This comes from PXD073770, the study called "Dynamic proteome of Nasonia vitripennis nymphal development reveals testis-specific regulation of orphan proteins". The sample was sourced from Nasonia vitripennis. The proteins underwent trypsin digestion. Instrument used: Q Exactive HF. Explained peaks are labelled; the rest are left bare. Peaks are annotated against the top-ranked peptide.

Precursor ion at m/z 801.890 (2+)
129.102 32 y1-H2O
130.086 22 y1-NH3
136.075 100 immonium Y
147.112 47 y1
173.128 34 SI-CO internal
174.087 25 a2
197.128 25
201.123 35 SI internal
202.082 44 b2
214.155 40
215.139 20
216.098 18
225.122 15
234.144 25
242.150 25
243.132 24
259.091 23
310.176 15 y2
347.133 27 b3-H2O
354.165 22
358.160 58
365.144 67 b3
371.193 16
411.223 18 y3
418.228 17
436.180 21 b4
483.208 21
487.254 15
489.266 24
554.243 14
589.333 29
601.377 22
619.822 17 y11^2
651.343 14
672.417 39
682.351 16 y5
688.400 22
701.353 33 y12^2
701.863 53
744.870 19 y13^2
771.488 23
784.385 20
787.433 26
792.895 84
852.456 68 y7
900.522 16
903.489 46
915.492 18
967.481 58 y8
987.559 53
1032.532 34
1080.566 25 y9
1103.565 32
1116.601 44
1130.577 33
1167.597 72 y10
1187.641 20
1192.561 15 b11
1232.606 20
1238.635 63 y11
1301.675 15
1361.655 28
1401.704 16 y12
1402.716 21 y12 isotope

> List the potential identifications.
NSYASIDGIRDTYK (0.99)
Further peaks fit a co-eluting peptide: QLEEAESQVNQLSK (2+, m/z 801.90): y2 at 234.14, b2 at 242.15, b3 at 371.19, y5 at 589.33, y6 at 688.40, y8 at 903.49, y9 at 1032.53, y10 at 1103.57, y11 at 1232.61, y12 at 1361.66